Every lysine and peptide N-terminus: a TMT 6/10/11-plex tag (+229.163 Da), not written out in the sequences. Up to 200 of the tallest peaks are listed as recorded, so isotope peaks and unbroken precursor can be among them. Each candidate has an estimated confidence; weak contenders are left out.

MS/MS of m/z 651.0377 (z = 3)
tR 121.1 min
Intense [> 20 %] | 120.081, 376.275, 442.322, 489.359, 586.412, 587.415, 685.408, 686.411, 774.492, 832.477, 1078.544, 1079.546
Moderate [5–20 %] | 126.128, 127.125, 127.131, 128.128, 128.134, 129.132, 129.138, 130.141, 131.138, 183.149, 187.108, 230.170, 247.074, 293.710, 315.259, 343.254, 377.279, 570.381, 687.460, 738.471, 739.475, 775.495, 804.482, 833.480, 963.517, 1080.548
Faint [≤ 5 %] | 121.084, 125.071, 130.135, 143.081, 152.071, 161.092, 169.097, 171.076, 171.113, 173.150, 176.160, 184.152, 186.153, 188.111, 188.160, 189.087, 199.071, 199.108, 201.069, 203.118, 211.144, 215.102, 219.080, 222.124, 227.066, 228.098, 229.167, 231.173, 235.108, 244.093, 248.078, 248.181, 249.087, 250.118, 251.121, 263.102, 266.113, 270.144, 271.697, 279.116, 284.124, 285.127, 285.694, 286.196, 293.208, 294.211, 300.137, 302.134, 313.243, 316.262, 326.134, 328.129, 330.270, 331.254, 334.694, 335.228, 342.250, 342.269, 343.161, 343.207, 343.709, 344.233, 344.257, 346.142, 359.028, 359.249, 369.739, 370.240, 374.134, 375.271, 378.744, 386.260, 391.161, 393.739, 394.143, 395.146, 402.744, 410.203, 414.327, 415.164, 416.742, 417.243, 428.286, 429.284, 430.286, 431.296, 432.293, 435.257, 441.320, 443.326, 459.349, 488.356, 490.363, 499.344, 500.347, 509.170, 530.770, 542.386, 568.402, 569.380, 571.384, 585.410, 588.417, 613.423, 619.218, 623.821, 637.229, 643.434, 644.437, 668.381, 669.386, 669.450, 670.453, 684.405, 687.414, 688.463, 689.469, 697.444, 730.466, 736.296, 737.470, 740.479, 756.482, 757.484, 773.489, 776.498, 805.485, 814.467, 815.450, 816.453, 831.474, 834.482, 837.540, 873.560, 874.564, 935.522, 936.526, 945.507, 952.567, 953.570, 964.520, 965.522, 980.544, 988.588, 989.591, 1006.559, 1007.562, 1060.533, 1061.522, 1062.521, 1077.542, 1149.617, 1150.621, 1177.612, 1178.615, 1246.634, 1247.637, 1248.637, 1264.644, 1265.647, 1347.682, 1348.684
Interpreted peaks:
376.275	y1
489.359	y2
586.412	y3
293.710	y3^2
687.460	y4
344.233	y4^2
774.492	y5
873.560	y6
988.588	y7
343.254	b1
442.322	b2
570.381	b3
685.408	b4
832.477	b5
963.517	b6
1078.544	b7
1177.612	b8
1264.644	b9
359.249	y1-17
568.402	y3-18
569.380	y3-17
669.450	y4-18
335.228	y4-18^2
756.482	y5-18
378.744	y5-18^2
668.381	b4-17
814.467	b5-18
815.450	b5-17
945.507	b6-18
1060.533	b7-18
1061.522	b7-17
1246.634	b9-18
1347.682	b10-18
315.259	a1
414.327	a2
542.386	a3
804.482	a5
935.522	a6
1149.617	a8
161.092	ST-28 internal
169.097	VS-18 internal
171.076	ST-18 internal
171.113	TP-28 internal
183.149	PL-28 internal
187.108	VS internal
189.087	ST internal
199.108	TP internal
211.144	PL internal
215.102	DV internal
219.080	MD-28 internal
235.108	DF-28 internal
244.093	QD internal
247.074	MD internal
251.121	FM-28 internal
263.102	DF internal
279.116	FM internal
284.124	DVS-18 internal
302.134	DVS internal
343.161	VQD internal
346.142	MDV internal
391.161	QDF internal
394.143	DFM internal
509.170	DFMD internal
120.081	imm. F
230.170	cleaved tag
126.128	reporter ion
127.125	reporter ion
127.131	reporter ion
128.128	reporter ion
128.134	reporter ion
129.132	reporter ion
129.138	reporter ion
130.135	reporter ion
130.141	reporter ion
131.138	reporter ion
121.084	imm. F iso1
184.152	PL-28 internal iso1
188.111	VS internal iso1
231.173	cleaved tag iso1
248.078	MD internal iso1
285.127	DVS-18 internal iso1
294.211	y3^2 iso1
316.262	a1 iso1
344.257	b1 iso1
377.279	y1 iso1
395.146	DFM internal iso1
443.326	b2 iso1
490.363	y2 iso1
571.384	b3 iso1
587.415	y3 iso1
588.417	y3 iso2
669.386	b4-17 iso1
670.453	y4-18 iso1
686.411	b4 iso1
687.414	b4 iso2
688.463	y4 iso1
689.469	y4 iso2
757.484	y5-18 iso1
775.495	y5 iso1
776.498	y5 iso2
805.485	a5 iso1
816.453	b5-17 iso1
833.480	b5 iso1
834.482	b5 iso2
874.564	y6 iso1
936.526	a6 iso1
964.520	b6 iso1
965.522	b6 iso2
989.591	y7 iso1
1062.521	b7-17 iso1
1079.546	b7 iso1
1080.548	b7 iso2
1150.621	a8 iso1
1178.615	b8 iso1
1247.637	b9-18 iso1
1248.637	b9-18 iso2
1265.647	b9 iso1
1348.684	b10-18 iso1
ID: IVQDFMDVSTPLK, probability 0.99
Modifications: only the fixed ones | Molecular formula: C83[13C]8H149N17[15N]2O25S | Theoretical neutral mass: 1950.0902 Da | Precursor error: +0.6 ppm | Cleavages seen: 12 of 12 | From protein: Vinculin (Vinc, O46037) | Residues: 480-492 | Species: Drosophila melanogaster | Observed mass: 1950.091 Da | Stretches of unproven order: none

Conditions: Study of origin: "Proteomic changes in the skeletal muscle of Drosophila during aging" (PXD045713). Organism: Drosophila melanogaster. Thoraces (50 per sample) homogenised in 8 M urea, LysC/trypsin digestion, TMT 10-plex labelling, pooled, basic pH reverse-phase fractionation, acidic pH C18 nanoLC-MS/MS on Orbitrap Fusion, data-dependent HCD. Sample conditions: run type: fraction series; strain: w1118; material: thorax (skeletal muscle), male; mixed conditions: age 1 week and 8 weeks; fraction: 1. The digesting enzyme was trypsin. Which instrument and fragmentation? Orbitrap Fusion and HCD.